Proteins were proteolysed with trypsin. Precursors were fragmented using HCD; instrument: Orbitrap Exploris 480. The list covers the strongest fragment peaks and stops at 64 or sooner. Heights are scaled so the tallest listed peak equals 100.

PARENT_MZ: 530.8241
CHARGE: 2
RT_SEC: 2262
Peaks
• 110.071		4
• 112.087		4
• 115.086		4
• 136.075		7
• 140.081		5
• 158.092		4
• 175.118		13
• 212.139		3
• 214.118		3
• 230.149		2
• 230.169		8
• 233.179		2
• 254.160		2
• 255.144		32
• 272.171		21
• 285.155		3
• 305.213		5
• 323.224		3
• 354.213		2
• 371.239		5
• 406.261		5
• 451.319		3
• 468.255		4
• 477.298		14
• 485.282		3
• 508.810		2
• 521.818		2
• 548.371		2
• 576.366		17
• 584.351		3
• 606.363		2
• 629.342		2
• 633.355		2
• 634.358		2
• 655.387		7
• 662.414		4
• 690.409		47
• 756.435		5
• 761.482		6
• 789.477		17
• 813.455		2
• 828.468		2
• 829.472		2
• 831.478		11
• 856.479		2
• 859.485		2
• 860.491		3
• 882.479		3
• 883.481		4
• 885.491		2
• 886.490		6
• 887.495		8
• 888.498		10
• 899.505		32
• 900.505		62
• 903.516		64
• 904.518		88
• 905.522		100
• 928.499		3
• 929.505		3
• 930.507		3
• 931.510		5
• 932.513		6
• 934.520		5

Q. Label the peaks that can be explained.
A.
112.087	immonium R-NH3
158.092	y1-NH3
175.118	y1
254.160	y2-H2O
255.144	y2-NH3
272.171	y2
285.155	internal AVN
305.213	intact tag
354.213	y3-NH3
371.239	y3
406.261	b1
468.255	y4-NH3
477.298	b2
485.282	y4
521.818	p-H2O 2+
548.371	a3
576.366	b3
584.351	y5
655.387	y6
662.414	a4
690.409	b4
761.482	a5
789.477	b5

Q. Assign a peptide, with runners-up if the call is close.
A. (tmtpro)-TAVNVPR
Conf.: almost certain

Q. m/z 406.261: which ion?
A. m/z 406.261 = b1; the first residue (T), charge 1+.

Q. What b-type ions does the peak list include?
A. b1, b2, b3, b4 and b5.

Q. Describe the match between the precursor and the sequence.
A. The calculated value is m/z 530.8253, and the resulting error is -2.3 ppm.